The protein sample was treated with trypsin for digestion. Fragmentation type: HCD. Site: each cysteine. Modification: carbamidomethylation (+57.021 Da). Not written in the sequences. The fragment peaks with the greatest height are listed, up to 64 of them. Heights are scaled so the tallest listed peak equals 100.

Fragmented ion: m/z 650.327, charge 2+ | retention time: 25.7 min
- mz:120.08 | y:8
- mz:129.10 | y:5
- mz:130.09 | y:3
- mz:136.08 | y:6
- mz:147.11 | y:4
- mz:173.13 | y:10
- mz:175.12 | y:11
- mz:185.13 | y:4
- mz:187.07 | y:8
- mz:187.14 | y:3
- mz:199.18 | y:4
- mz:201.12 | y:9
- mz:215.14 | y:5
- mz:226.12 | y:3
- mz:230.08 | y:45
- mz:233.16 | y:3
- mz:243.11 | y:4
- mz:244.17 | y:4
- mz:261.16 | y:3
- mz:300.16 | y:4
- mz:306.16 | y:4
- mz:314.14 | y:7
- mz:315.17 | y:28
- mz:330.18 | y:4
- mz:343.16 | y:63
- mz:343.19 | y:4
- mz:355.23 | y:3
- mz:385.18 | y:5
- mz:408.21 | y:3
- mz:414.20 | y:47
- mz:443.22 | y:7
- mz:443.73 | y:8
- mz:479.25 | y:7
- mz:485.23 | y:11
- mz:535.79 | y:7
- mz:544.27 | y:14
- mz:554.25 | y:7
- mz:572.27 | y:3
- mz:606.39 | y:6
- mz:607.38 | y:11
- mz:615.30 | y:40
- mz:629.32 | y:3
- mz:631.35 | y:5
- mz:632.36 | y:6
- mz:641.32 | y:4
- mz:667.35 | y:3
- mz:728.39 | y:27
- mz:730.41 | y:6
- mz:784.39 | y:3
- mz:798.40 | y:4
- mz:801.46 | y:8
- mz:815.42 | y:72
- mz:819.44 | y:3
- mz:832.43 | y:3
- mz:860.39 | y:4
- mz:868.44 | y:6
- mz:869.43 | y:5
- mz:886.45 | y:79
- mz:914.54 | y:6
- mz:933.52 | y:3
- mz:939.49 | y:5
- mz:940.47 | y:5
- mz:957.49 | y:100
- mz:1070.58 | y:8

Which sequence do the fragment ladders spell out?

The precursor at m/z 650.327 with charge 2+ has a neutral mass of 1298.639 Da.

y series from the C-terminal end, starting value H2O + H+ (19.018):
y1 175.12: +156.10 = R
y2 306.16: +131.04 = M
y3 443.22: +137.06 = H
y4 544.27: +101.05 = T
y5 615.30: +71.03 = A
y6 728.39: +113.09 = L/I
y7 815.42: +87.03 = S
y8 886.45: +71.03 = A
y9 957.49: +71.04 = A
y10 1070.58: +113.09 = L/I
Intact peptide (MH+) less the final y ion: 229.07 = perhaps D + N (order unknown)

b ions in order from the N-terminus, measured from a proton (1.007):
b2 230.08: +229.07 = perhaps D + N (order unknown)
b3 343.16: +113.08 = L/I
b4 414.20: +71.04 = A
b5 485.23: +71.03 = A
b6 572.27: +87.04 = S

Combined: (229.07 Da)LAASLATHMR. These steps give only the mass of each gap. Leu and Ile weigh the same, so both are written L.

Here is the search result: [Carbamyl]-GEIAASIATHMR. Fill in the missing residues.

229.07 Da is [Carbamyl]-GE, whose residues add up to 229.070.
The peptide's calculated mass is 1298.640 Da.

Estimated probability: 99%
Ion assignments:
173.13,internal-SI-28
175.12,y1
185.13,internal-IA
201.12,internal-SI
230.08,b2
306.16,y2
315.17,a3
343.16,b3
408.21,y7^2
414.20,b4
443.22,y3
443.73,y8^2
479.25,y9^2
485.23,b5
535.79,y10^2
544.27,y4
554.25,b6-18
572.27,b6
615.30,y5
641.32,parent-18^2
728.39,y6
815.42,y7
868.44,y8-18
869.43,y8-17
886.45,y8
939.49,y9-18
957.49,y9
1070.58,y10